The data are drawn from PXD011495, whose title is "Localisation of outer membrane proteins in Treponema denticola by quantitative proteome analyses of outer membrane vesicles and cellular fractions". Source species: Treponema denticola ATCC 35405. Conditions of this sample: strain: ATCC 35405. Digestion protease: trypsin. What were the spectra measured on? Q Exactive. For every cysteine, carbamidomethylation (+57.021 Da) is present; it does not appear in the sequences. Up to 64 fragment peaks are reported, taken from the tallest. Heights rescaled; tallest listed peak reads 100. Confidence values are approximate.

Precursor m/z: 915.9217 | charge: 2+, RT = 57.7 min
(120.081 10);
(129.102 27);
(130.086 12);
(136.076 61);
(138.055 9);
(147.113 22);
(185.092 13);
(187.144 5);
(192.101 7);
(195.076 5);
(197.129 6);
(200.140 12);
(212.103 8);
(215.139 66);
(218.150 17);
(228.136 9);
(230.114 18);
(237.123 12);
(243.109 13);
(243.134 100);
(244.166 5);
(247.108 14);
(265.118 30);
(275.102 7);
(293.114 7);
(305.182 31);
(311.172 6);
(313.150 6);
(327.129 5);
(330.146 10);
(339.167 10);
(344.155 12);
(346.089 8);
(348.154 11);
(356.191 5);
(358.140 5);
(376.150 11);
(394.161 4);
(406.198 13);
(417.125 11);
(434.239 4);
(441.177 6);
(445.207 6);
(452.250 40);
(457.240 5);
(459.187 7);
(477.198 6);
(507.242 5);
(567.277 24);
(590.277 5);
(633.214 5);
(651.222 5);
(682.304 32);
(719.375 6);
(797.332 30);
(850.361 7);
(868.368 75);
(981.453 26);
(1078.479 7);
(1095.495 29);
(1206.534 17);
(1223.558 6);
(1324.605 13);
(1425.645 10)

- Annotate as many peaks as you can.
  y1 147.113; y2 218.150; y3 305.182; y4 452.250; y5 567.277; y6 682.304; y7 797.332; y8 868.368; y9 981.453; y10 1095.495; y11 1223.558; y12 1324.605; y13 1425.645; b2 243.134; b3 406.198; b4 507.242; y1-H2O 129.102; y1-NH3 130.086; y2-H2O 200.140; y4-H2O 434.239; y8-H2O 850.361; y11-NH3 1206.534; b5-H2O 590.277; a2 215.139; int. TQ-H2O 212.103; int. NI 228.136; int. TQ 230.114; int. YT-CO 237.123; int. QN 243.109; int. YT-H2O 247.108; int. YT 265.118; int. EY-H2O 275.102; int. EY 293.114; int. TQN 344.155; int. DDD 346.089; int. QNI 356.191; int. EYT-H2O 376.150; int. EYT 394.161; int. ADDD 417.125; int. TTQN 445.207; int. TQNI 457.240; immonium F 120.081; immonium Y 136.076

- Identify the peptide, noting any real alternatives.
  IEYTTQNIADDDFSAK 99%

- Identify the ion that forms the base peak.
  You are looking at b2 at m/z 243.134, which corresponds to the first 2 residues (IE), charge 1+.

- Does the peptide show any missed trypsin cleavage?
  Count: 0.